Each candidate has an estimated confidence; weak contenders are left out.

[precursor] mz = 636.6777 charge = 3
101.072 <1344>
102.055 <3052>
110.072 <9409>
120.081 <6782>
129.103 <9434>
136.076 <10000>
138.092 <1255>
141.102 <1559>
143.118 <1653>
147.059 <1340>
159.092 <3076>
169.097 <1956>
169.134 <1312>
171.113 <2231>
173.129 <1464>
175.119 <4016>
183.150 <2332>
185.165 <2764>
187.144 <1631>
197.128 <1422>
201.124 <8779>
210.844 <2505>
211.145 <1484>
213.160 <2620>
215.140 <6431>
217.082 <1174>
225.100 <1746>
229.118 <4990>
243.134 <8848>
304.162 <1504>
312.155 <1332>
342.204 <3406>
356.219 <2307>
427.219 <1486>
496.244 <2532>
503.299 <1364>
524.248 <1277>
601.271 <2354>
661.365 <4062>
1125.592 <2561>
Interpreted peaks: [(175.119, "y1"), (503.299, "y5"), (661.365, "y7"), (215.140, "b2"), (197.128, "b2-H2O"), (187.144, "a2"), (101.072, "imm(Q)"), (136.076, "imm(Y)")]
Matches:
1. LTVNQLATYSGVSAAGISR (prob. 0.60)
2. none of these (prob. 0.40)

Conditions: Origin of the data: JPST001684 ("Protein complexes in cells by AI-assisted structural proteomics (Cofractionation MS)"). Organism of origin: Bacillus subtilis subsp. subtilis str. 168. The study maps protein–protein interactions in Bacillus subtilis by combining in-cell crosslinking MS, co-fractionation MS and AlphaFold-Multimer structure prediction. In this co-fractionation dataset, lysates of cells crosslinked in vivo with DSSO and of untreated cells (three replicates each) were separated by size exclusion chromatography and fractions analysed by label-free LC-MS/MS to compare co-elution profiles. Sample details: strain: 168. The digestion used trypsin. MS instrument: Q Exactive.